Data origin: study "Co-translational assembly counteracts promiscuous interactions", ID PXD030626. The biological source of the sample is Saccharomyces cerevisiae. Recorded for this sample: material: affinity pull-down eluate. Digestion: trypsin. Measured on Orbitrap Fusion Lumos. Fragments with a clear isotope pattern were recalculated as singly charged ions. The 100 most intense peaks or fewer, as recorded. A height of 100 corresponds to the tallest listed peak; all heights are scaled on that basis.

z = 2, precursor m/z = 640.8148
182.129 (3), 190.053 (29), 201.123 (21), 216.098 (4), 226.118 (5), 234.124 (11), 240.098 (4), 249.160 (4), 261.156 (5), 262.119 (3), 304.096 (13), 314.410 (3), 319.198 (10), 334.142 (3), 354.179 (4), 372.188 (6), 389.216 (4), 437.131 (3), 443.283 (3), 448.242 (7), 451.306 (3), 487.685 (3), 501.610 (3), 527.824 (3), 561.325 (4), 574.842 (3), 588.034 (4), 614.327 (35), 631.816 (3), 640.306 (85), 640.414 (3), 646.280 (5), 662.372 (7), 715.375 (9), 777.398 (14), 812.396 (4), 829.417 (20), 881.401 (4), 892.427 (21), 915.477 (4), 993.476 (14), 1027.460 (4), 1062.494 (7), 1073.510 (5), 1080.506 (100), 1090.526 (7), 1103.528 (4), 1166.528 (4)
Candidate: SISTDDTLETAK [confident]
Formula: C52H89N13O24
Monoisotopic mass: 1279.6143 Da
Cleavages seen: 8 of 11
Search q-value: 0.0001
From protein: Chitin synthase 1 (CHS1, P08004)
Order not fixed by the main ion series: S1-I2, T10-K12
Ion assignments:
ion	m/z
b2	201.123
y3	319.198
y4	448.242
y5	561.325
parent-H2O++	631.816
y6	662.372
y7	777.398
y8	892.427
y9	993.476
y10-H2O	1062.494
y10	1080.506